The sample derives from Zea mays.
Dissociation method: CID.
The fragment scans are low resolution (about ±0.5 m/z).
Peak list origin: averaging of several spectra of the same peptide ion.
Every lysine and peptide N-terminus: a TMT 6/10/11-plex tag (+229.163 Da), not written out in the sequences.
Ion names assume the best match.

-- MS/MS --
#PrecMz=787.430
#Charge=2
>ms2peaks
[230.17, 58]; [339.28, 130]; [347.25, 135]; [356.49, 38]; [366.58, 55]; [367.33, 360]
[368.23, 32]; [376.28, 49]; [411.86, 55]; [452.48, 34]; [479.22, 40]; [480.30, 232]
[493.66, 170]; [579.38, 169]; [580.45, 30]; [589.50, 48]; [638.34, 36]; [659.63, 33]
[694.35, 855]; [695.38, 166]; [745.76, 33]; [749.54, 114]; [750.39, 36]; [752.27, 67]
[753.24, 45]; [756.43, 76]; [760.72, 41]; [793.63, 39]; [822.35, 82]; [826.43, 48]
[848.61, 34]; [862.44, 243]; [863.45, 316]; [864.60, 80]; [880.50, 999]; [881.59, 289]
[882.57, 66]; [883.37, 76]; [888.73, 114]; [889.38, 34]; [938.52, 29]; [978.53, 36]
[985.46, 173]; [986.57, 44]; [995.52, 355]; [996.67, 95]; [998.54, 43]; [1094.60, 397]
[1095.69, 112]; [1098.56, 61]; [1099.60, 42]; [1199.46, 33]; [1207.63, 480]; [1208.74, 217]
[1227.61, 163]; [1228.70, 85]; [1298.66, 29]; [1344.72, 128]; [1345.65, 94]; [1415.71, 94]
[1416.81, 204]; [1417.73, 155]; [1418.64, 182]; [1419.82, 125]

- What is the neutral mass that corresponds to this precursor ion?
  A neutral mass of 1572.845 Da follows from (m/z − 1.00728) × 2.

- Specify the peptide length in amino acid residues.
  The peptide is 11 residues long.

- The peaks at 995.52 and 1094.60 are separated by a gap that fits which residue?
  The gap comes to 99.08. The residue that fits is valine (V), residue mass 99.07.

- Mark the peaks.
  339.28 [a1] | 347.25 [y3] | 367.33 [b1] | 368.23 [b1 M+1] | 480.30 [b2] | 579.38 [b3] | 580.45 [b3 M+1] | 694.35 [b4] | 695.38 [b4 M+1] | 752.27 [y6] | 822.35 [b5] | 862.44 [y7-18] | 863.45 [y7-17] | 864.60 [y7-17 M+1] | 880.50 [y7] | 881.59 [y7 M+1] | 978.53 [y8-17] | 985.46 [b6] | 986.57 [b6 M+1] | 995.52 [y8] | 996.67 [y8 M+1] | 1094.60 [y9] | 1095.69 [y9 M+1] | 1098.56 [b7] | 1099.60 [b7 M+1] | 1207.63 [y10] | 1208.74 [y10 M+1] | 1227.61 [b8] | 1228.70 [b8 M+1] | 1298.66 [b9]

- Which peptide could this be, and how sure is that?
  1. HLVDQYLEATR 99%

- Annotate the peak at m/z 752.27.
  What appears at m/z 752.27 is y6, namely the last 6 residues (YLEATR), charge 1+.

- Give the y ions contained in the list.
  y3, y6, y7, y8, y9 and y10.

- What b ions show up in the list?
  b1, b2, b3, b4, b5, b6, b7, b8 and b9.